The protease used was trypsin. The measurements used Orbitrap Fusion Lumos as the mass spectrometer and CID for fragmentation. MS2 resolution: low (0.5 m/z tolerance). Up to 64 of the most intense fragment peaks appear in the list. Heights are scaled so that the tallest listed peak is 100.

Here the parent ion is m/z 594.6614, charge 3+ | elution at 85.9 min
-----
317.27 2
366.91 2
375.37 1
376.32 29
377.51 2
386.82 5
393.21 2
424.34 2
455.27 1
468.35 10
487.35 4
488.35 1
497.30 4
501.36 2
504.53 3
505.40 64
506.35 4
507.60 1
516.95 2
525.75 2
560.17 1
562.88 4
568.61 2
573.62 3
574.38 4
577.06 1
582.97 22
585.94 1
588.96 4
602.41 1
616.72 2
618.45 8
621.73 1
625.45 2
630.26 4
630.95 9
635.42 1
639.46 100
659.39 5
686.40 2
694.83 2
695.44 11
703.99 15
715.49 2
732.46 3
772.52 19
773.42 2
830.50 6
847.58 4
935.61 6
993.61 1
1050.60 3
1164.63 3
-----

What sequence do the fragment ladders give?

With m/z 594.6614 and charge 3+, the precursor has a neutral mass of 1780.962 Da.

y series | from C-terminus | start H2O + H+ (19.018):
y1 376.32: +357.30 = K(+229.16)
y2 505.40: +129.08 = E
y3 618.45: +113.05 = L/I
y4 732.46: +114.01 = N
y5 847.58: +115.12 = D
Final y -> MH+: 934.39 = an open gap

b series (read from the N-terminus; start 1.007, a proton):
b1 317.27: +316.26 = S with the terminal +229.16
b3 501.36: +184.09 = possibly A + L/I, or P + S
b4 602.41: +101.05 = T
b5 659.39: +56.98 = G
b6 772.52: +113.13 = L/I
b7 935.61: +163.09 = Y
b8 1050.60: +114.99 = D
b9 1164.63: +114.03 = N
Subtracting water and the last b ion from MH+: 599.33 = an open gap

Combined: (+229.16)-S[184.09 Da]TGLYDNLEK(+229.16). These steps give only the mass of each gap. I and L are not distinguished.

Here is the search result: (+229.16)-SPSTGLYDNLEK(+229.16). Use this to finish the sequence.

PS weighs 184.085, for the gap of 184.09.
Its calculated mass is 1780.961 Da, and the precursor gives 1780.962.

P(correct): 0.99
Fragment matches: 317.27 -> b1 | 376.32 -> y1 | 377.51 -> y1 iso1 | 386.82 -> b6^2+ | 468.35 -> b7^2+ | 487.35 -> y2-H2O | 488.35 -> y2-H2O iso1 | 501.36 -> b3 | 505.40 -> y2 | 506.35 -> y2 iso1 | 582.97 -> b9^2+ | 602.41 -> b4 | 618.45 -> y3 | 639.46 -> b10^2+ | 659.39 -> b5 | 703.99 -> b11^2+ | 715.49 -> y4-NH3 | 732.46 -> y4 | 772.52 -> b6 | 773.42 -> b6 iso1 | 830.50 -> y5-NH3 | 847.58 -> y5 | 935.61 -> b7 | 1050.60 -> b8 | 1164.63 -> b9